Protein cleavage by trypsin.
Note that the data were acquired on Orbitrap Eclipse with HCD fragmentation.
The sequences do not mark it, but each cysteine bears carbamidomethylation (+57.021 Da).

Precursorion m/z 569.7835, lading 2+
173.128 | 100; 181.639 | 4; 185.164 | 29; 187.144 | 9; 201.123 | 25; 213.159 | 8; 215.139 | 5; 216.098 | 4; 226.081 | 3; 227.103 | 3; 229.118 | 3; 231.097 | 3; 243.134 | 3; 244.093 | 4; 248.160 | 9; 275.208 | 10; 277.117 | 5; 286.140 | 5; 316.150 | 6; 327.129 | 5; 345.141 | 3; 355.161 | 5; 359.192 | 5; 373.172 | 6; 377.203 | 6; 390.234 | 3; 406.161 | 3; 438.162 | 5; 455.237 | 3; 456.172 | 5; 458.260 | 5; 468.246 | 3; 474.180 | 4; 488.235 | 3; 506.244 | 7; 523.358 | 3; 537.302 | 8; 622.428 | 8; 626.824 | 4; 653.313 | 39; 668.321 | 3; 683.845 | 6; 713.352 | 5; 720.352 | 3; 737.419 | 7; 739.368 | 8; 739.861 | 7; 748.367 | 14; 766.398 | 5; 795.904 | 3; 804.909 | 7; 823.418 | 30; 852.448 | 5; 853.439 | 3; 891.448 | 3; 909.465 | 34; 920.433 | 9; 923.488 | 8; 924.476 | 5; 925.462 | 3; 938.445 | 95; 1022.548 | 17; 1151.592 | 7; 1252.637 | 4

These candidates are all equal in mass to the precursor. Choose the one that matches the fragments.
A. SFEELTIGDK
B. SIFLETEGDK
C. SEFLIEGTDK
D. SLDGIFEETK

Choose D, SLDGIFEETK. For the b and y ions, the match counts are 0 for A, 2 for B, 0 for C and 10 for D.

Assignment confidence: 99%
Peak labels: 173.128: a2, 938.445: y8, 653.313: y5, 823.418: y7, 201.123: b2, 920.433: y8-H2O, 248.160: y2, 506.244: y4, 373.172: b4, 377.203: y3, 316.150: b3, 766.398: y6, 286.140: LDG internal, 277.117: FE internal, 355.161: b4-H2O, 359.192: y3-H2O, 406.161: FEE internal, 488.235: y4-H2O, 231.097: ET internal, 229.118: LD internal, 468.246: b5-H2O